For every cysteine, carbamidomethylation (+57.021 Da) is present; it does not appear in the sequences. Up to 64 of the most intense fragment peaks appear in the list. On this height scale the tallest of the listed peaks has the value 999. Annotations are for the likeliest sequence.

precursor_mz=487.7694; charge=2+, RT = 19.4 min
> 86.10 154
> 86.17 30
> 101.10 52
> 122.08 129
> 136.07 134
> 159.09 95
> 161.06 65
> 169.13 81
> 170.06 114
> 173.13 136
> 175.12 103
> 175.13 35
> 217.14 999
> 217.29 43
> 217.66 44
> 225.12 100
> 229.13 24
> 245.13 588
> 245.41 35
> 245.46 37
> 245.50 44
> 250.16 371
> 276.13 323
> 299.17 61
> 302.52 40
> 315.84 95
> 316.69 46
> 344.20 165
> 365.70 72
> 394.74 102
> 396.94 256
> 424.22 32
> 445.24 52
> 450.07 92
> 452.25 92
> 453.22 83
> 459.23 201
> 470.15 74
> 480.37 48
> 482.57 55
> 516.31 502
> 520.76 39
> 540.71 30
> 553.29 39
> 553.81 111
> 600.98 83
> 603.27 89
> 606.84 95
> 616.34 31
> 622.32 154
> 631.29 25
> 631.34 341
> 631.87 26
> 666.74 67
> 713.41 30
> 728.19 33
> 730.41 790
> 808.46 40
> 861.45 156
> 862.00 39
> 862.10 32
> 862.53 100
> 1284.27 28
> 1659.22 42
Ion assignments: 217.14 (a2), 730.41 (y6), 245.13 (b2), 516.31 (y4), 631.34 (y5), 459.23 (b4), 344.20 (b3), 861.45 (y7), 86.10 (imm. L/I), 175.12 (y1), 365.70 (y6++)
Rank 1: LMVDEIVR
P(correct): 98%
Runners-up: none found
Modifications: none
Chemical formula: C42H75N11O13S
Theoretical neutral mass: 973.5267 Da
Explained intensity: 50%
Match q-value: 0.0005
Protein: Meiosis-specific nuclear structural protein 1 (MNS1, A0A9L0S108)
Residues: 268-275
Organism: Equus caballus
Order not shown by the fragments: E5-V7

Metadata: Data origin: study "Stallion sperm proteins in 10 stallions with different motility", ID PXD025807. The specimen is from Equus caballus. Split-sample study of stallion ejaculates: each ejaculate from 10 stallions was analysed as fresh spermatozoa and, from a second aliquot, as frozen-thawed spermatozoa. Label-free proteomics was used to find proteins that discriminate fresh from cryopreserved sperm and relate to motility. Sample details: material: spermatozoa; method: reversed-phase UHPLC, positive ESI, Q-TOF, auto MS/MS, label-free. Enzymatic digestion was performed using trypsin. Fragmentation was done with CID.